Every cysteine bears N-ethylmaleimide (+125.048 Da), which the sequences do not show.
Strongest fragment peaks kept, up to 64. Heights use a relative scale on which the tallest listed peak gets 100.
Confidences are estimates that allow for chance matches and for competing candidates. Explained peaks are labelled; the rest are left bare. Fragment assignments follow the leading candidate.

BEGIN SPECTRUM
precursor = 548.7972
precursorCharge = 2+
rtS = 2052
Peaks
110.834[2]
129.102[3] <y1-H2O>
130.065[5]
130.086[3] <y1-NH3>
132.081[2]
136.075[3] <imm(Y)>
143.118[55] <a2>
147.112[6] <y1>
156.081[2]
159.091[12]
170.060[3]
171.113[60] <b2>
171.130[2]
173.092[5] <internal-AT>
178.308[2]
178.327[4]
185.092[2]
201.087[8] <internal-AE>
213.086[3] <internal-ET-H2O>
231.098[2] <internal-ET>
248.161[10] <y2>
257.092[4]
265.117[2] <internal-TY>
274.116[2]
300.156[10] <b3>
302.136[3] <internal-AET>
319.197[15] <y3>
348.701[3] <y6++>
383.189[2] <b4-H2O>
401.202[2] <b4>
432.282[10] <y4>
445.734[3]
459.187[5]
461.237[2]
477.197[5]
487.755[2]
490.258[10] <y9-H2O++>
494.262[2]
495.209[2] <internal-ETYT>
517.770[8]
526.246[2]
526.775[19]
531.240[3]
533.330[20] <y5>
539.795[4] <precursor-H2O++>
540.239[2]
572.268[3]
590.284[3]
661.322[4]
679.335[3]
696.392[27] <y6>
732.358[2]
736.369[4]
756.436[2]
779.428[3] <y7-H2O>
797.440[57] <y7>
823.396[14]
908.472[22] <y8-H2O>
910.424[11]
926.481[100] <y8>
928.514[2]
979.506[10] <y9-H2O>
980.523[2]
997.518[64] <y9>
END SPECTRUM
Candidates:
- VAETYTLATK | almost certain, 99%
Modifications: none; Formula: C49H81N11O17; Error: -1.2 ppm; Bond coverage: 9 of 9; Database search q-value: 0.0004; Residues the ladder does not order: none

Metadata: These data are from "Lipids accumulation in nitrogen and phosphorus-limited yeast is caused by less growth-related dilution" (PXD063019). Species in the dataset: Yarrowia lipolytica and Rhodotorula toruloides. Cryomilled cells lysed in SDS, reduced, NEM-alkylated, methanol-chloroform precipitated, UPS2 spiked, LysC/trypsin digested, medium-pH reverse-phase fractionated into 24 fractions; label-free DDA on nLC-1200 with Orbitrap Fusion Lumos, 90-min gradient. The sample: strain: IFO0880; material: cells; method: label-free data-dependent acquisition, Orbitrap Fusion Lumos. Cleavage enzyme: trypsin. These are HCD spectra.